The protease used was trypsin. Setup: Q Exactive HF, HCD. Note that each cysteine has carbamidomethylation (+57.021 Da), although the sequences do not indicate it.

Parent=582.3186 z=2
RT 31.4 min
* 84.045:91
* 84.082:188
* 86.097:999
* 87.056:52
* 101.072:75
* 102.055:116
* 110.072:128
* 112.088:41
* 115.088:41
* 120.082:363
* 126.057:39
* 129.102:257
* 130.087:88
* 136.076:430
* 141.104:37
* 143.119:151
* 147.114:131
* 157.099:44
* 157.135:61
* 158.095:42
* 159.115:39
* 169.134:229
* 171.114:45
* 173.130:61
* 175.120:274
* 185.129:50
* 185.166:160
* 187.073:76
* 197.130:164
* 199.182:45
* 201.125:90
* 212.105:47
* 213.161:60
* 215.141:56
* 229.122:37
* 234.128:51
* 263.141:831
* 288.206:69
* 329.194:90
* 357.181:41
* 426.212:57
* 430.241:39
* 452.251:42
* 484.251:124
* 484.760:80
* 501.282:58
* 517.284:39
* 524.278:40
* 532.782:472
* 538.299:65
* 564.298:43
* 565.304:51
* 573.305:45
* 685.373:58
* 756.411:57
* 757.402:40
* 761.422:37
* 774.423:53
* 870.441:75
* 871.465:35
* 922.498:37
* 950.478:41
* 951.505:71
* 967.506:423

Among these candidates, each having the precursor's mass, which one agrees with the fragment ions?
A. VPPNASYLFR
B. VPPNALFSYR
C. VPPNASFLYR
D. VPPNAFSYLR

D fits best. Matched b and y ions per candidate: 8 for A, 8 for B, 8 for C and 10 for D.

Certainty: 0.99
Fragment ions: 86.10 = L/I immonium, 87.06 = N immonium, 112.09 = R-NH3 immonium, 120.08 = F immonium, 136.08 = Y immonium, 158.10 = y1-NH3, 169.13 = a2, 175.12 = y1, 197.13 = b2, 212.11 = internal PN, 288.21 = y2, 484.25 = y8^2+, 524.28 = y9-NH3^2+, 532.78 = y9^2+, 538.30 = y4, 573.31 = p-H2O^2+, 685.37 = y5, 756.41 = y6, 870.44 = y7, 950.48 = y8-NH3, 967.51 = y8